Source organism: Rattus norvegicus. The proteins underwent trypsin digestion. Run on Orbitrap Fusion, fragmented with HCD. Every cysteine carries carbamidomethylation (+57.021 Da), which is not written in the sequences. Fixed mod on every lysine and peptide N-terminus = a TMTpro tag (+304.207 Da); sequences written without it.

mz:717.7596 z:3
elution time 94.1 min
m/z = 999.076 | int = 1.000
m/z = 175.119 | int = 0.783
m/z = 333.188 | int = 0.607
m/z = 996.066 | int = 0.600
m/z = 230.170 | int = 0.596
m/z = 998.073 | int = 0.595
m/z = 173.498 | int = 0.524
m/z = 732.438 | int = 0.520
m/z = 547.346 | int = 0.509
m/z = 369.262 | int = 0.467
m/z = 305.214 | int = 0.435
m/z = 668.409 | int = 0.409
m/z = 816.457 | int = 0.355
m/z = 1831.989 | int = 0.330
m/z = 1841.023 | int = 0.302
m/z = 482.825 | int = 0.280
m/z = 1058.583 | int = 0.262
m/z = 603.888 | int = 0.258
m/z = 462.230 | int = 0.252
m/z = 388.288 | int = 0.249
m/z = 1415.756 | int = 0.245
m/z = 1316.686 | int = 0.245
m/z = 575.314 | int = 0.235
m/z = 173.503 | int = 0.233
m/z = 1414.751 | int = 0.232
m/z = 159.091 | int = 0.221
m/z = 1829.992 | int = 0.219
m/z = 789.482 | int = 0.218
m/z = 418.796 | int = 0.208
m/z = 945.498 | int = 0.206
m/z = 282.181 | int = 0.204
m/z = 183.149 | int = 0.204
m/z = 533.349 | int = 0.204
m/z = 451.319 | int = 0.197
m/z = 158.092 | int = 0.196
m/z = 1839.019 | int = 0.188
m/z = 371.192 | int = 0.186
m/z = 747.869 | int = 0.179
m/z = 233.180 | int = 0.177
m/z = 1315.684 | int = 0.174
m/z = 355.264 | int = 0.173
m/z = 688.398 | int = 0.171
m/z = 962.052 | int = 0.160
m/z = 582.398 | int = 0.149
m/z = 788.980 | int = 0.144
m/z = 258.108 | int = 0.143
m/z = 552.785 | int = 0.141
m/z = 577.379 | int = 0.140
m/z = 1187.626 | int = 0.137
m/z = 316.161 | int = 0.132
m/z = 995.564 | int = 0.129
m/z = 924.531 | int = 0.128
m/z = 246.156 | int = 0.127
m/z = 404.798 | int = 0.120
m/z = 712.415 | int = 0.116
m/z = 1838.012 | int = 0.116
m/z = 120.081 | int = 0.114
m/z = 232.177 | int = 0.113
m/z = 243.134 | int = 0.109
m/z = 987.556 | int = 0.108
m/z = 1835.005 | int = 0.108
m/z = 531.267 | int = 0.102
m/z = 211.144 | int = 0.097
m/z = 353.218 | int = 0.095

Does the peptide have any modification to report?
Nope.

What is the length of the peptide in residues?
A total of 13 residues.

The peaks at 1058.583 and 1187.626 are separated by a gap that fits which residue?
The gap amounts to 129.043; the matching residue is glutamate (E) at residue mass 129.043.

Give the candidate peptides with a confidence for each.
1) KVQELEQLIESAR - secure

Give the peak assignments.
158.092	y1-NH3
175.119	y1
243.134	internal-EL
246.156	y2
258.108	internal-QE
305.214	intact tag
316.161	y3-NH3
333.188	y3
369.262	b1²⁺
371.192	internal-QEL
418.796	b2²⁺
462.230	y4
482.825	b3²⁺
547.346	b4²⁺
575.314	y5
603.888	b5²⁺
668.409	b6²⁺
688.398	y6
732.438	b7²⁺
788.980	b8²⁺
789.482	b8²⁺ isotope
816.457	y7
945.498	y8
1058.583	y9
1187.626	y10
1315.684	y11
1316.686	y11 isotope
1414.751	y12
1415.756	y12 isotope

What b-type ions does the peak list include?
b1, b2, b3, b4, b5, b6, b7 and b8.

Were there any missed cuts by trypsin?
1 missed, following K1.